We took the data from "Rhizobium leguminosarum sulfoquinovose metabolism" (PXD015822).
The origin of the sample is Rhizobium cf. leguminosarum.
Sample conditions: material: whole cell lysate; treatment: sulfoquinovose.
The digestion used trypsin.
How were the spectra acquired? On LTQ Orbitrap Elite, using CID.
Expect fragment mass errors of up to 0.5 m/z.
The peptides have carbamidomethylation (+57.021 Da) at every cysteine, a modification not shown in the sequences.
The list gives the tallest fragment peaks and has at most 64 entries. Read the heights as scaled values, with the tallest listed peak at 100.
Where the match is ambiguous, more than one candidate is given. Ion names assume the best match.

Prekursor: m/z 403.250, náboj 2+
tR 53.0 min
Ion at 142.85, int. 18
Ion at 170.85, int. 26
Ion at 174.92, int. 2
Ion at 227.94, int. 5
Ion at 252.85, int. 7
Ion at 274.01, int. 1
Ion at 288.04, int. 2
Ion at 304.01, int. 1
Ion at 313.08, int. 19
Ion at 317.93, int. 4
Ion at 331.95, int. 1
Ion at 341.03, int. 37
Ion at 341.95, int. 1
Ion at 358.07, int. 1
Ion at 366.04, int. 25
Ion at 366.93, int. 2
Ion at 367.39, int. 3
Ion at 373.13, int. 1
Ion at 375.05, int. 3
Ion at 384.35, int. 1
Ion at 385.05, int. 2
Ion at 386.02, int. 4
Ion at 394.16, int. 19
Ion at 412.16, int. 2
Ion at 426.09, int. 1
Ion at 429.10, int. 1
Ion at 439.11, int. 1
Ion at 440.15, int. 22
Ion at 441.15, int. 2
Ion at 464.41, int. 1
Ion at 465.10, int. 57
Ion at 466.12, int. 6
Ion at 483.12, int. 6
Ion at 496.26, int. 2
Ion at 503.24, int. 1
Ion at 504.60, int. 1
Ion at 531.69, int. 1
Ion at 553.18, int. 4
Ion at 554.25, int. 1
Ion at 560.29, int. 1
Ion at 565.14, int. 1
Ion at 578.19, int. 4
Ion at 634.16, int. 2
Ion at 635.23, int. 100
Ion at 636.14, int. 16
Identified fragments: 252.85 = y2 +PH, 366.04 = y3 +L, 465.10 = y4 +V, 578.19 = y5 +L, 635.23 = y6 +G, 317.93 = y6^2, 170.85 = b2 +AV, 227.94 = b3 +G, 341.03 = b4 +L, 440.15 = b5 +V, 553.18 = b6 +L, 142.85 = a2, 313.08 = a4, 412.16 = a5, 394.16 = parent-H2O^2, 366.93 = y3+i, 441.15 = b5+i, 466.12 = y4+i, 554.25 = b6+i, 636.14 = y6+i
Shortlist:
1) AVGLVLPH	0.99
Mods: none | Theoretical neutral mass: 804.4858 Da | Matched intensity: 90% | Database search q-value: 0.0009 | Termini: one end was not made by the enzyme | Order not shown by the fragments: A1-V2, P7-H8